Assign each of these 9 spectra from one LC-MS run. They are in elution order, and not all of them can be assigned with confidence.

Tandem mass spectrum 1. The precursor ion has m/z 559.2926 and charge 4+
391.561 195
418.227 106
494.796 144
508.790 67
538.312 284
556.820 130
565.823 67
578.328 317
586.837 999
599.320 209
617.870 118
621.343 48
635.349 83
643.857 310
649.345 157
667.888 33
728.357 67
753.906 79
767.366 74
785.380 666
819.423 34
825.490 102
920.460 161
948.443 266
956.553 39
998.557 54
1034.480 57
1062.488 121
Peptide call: ERVVDEGYNPSYGARPLRR (prob. 90%)
Monoisotopic mass: 2233.1352 Da
Error: +2.7 ppm
Ions assigned:
391.56  y10+++
494.80  y8++
538.31  y9++
578.33  y10-NH3++
586.84  y10++
599.32  b5
635.35  y11-NH3++
643.86  y11++
728.36  b6
753.91  y13++
767.37  b7-H2O
785.38  b7
948.44  b8
1062.49  b9

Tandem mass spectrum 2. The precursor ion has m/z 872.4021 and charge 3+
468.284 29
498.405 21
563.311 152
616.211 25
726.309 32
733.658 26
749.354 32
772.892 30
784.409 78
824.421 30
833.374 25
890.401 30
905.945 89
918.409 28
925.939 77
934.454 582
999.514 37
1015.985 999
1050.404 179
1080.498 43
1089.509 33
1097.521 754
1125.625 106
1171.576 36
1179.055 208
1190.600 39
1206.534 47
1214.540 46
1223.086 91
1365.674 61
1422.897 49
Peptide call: GNSYYYGNENNVDGLNELNRGPR (prob. 90%)
Monoisotopic mass: 2614.1797 Da
Error: +1.8 ppm
Ions assigned:
563.31  y10++
784.41  y14++
905.95  y16++
925.94  y17-NH3++
934.45  y17++
1015.99  y18++
1097.52  y19++
1125.63  y10
1179.06  y20++

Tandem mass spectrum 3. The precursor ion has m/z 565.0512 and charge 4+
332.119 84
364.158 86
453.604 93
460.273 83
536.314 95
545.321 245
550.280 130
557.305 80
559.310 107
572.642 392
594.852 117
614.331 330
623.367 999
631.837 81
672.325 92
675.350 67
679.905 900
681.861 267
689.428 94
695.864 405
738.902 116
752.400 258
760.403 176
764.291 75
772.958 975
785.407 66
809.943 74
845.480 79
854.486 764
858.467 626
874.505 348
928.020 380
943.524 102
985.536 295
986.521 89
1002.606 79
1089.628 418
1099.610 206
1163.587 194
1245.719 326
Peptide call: ADTDFYSVLGVSKNATKAEIK (prob. 99%)
Monoisotopic mass: 2256.1638 Da
Error: +5.3 ppm
Ions assigned:
453.60  y13+++
460.27  y4
536.31  y10-H2O++
545.32  y10++
594.85  y11++
623.37  y12++
679.91  y13++
689.43  y6
772.96  y15++
845.48  y16-H2O++
854.49  y16++
874.51  y8
928.02  y17++
985.54  y18++
1002.61  y9
1089.63  y10
1245.72  y12

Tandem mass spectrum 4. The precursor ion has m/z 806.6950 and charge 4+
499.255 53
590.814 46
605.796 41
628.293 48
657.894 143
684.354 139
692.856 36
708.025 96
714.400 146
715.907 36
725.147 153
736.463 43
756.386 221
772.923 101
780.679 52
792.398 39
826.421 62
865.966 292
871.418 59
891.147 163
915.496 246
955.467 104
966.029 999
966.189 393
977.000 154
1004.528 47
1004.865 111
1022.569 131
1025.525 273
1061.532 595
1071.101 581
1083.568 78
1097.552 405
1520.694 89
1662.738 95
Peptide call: LVDPKTGDEKPITVSVDDGIRPTTTLASLGK (prob. 90%)
Monoisotopic mass: 3222.7347 Da
Error: +5.0 ppm
Ions assigned:
499.26  internal-PKTGD
590.81  b11++
628.29  internal-PKTGDE
657.89  y13++
714.40  y21+++
772.92  y15++
826.42  b8
865.97  y17++
891.15  y26+++
915.50  y18++
955.47  b9
966.03  y19++
966.19  y28+++
1004.53  y29+++
1004.87  y29+++ M+1
1022.57  y20++
1071.10  y21++
1083.57  b10

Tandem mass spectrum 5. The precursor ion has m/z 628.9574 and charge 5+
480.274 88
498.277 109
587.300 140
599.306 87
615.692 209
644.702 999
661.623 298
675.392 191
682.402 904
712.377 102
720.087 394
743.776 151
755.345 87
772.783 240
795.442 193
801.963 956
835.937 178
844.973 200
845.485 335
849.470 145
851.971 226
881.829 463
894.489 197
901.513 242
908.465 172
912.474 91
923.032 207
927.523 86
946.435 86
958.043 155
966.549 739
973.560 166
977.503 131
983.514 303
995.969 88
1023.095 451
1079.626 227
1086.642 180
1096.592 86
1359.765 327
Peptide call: VIGVEPTESAILSGGKPGPHKIQGIGAGFVPK (prob. 90%)
Monoisotopic mass: 3139.7394 Da
Error: +3.6 ppm
Ions assigned:
480.27  b5-H2O
599.31  internal-PTESAI
615.69  y19+++
644.70  y20+++
675.39  y7
682.40  y21+++
720.09  y22+++
743.78  y23+++
772.78  y24+++
801.96  y16++
845.49  y9
849.47  y26+++
881.83  y27+++
912.47  b9
923.03  y19++
958.04  y20-NH3++
966.55  y20++
973.56  y10
983.51  b10
1023.10  y21++
1079.63  y22++
1086.64  y11
1096.59  b11

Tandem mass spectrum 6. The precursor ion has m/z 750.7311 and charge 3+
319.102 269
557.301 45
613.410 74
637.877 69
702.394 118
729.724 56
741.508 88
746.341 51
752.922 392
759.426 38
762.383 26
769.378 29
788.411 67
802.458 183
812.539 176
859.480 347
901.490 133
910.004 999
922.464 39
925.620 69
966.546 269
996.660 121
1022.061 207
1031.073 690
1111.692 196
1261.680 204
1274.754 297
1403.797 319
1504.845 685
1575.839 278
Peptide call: [Acetyl]-M[Oxidation]EITNVTEYDAIAKQKLPK (prob. 99%)
Monoisotopic mass: 2249.1613 Da
Error: +4.5 ppm
Ions assigned:
319.10  b2
613.41  y5
637.88  y11++
702.39  y12++
741.51  y6
746.34  b6
752.92  y13++
802.46  y14++
812.54  y7
859.48  y15++
901.49  y16-NH3++
910.00  y16++
925.62  y8
966.55  y17++
996.66  y9
1022.06  y18-H2O++
1031.07  y18++
1111.69  y10
1274.75  y11
1403.80  y12
1504.85  y13

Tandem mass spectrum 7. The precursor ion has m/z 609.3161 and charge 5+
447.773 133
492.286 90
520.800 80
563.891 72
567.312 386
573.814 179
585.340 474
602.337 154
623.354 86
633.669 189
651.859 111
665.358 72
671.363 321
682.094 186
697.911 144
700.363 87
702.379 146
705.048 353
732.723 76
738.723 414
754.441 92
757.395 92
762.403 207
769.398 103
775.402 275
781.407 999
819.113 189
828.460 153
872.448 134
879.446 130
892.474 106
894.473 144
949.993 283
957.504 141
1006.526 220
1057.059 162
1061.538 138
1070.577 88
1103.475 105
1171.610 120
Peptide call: GELQC[Carbamidomethyl]IGATTLDEYRKHIEKDPALER (prob. 50%); alternatively GELQC[Carbamidomethyl]IGATTIDEYRKHIEKDPALER (prob. 50%)
Mass alone cannot separate the I and L versions.
Ions assigned for the leading candidate:
585.34  y5
633.67  y15+++
671.36  y16+++
700.36  y6
705.05  y17+++
738.72  y18+++
762.40  y19+++
781.41  y20+++
819.11  y21+++
828.46  y7
872.45  y22+++
892.47  y14++
949.99  y15++
957.50  y8
1006.53  y16++
1057.06  y17++
1070.58  y9
1171.61  y20++

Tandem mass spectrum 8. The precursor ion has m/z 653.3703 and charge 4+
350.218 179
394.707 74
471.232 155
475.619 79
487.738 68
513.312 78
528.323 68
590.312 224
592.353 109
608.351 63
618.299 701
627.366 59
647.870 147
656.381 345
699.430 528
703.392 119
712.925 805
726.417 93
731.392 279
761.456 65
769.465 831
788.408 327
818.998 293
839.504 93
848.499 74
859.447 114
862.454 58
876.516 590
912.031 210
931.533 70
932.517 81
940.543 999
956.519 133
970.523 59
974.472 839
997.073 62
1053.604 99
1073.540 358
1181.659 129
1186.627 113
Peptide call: RAEGGFLGADVILQQLKDGPTIRR (prob. 99%)
Monoisotopic mass: 2609.4402 Da
Error: +4.6 ppm
Ions assigned:
350.22  y6++
394.71  b8++
471.23  b5
475.62  y12+++
487.74  b10++
513.31  y13+++
528.32  y9++
592.35  y10++
608.35  y16+++
618.30  b6
627.37  y17+++
647.87  y11-NH3++
656.38  y11++
699.43  y6
703.39  a7
712.93  y12++
731.39  b7
769.47  y13++
788.41  b8
819.00  y14++
859.45  b9
876.52  y15++
912.03  y16++
931.53  y17-H2O++
940.54  y17++
956.52  b18++
974.47  b10
997.07  y18++
1073.54  b11
1186.63  b12

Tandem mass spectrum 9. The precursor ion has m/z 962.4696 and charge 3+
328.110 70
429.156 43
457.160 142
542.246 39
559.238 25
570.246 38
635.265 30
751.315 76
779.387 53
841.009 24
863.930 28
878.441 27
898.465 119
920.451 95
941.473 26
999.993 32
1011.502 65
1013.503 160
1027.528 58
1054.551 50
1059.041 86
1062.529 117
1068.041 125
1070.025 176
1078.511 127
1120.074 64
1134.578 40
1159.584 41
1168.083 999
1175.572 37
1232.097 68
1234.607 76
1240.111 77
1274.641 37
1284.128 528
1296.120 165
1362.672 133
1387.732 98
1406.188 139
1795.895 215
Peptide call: VNYEEISKDPMKFLTPEIPDDEIY (prob. 90%)
Monoisotopic mass: 2884.3728 Da
Error: +4.9 ppm
Ions assigned:
457.16  internal-PDDE
570.25  internal-PDDEI
635.27  b5
751.32  y6
898.47  b15++
1011.50  b17++
1059.04  b18-H2O++
1068.04  b18++
1078.51  b9
1175.57  b10
1296.12  b22++
1795.90  b15

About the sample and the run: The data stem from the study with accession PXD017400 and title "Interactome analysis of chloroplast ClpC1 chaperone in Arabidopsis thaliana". Biological source: Arabidopsis thaliana. Strep-Tactin XT affinity purification, SDS-PAGE, 6 gel slices per lane, in-gel trypsin digestion, nanoLC C18 100 min gradient, Q Exactive data-dependent MS/MS. Sample details: material: rosette leaf, StrepTactin affinity eluate. The sample was digested using trypsin. These spectra were measured on Q Exactive.